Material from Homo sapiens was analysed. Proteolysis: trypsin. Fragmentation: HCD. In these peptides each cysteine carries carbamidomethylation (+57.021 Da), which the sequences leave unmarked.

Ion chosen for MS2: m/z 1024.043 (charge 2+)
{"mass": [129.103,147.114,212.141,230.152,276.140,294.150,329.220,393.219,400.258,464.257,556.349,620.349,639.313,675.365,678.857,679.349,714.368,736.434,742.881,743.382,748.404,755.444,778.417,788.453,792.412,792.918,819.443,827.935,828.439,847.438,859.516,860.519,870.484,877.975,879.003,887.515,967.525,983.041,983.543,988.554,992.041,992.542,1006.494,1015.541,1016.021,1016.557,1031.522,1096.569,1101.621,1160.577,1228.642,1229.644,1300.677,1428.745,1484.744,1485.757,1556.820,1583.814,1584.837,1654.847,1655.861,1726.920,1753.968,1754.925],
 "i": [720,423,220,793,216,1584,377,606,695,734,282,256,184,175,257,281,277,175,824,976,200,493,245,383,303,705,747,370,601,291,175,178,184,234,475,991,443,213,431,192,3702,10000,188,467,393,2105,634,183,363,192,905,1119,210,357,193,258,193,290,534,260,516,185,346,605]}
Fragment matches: y1-H2O = 129.103, y1 = 147.114, y2-CH4SO = 230.152, y2-H2O = 276.140, y2 = 294.150, y3-CH4SO = 329.220, y3 = 393.219, y4-CH4SO = 400.258, y4 = 464.257, y6-CH4SO = 556.349, y6 = 620.349, b6 = 675.365, b13 2+ = 678.857, b14 2+ = 714.368, b15 2+ = 742.881, b15 2+ isotope = 743.382, y8 = 748.404, y9-CH4SO = 755.444, b7 = 788.453, b16 2+ = 792.412, y9 = 819.443, b17 2+ = 827.935, b17 2+ isotope = 828.439, a8 = 859.516, a8 isotope = 860.519, b8-NH3 = 870.484, b8 = 887.515, y11-CH4SO = 967.525, precursor-CH4SO 2+ = 992.041, precursor-NH3 2+ = 1015.541, b9 = 1016.557, y11 = 1031.522, b10-NH3 = 1096.569, y12 = 1160.577, b11 = 1228.642, b11 isotope = 1229.644, b15 = 1484.744, b15 isotope = 1485.757, b16 = 1583.814, b17 = 1654.847, b17 isotope = 1655.861
Candidate sequences:
- FGSQRVLVEPDAGAGVAVM[+15.9949]K (0.99)
Mods: oxidation on M19; Calculated mass: 2046.0568 Da; Source protein: Enoyl-CoA delta isomerase 1, mitochondrial (ECI1, P42126); Neutral mass: 2046.071 Da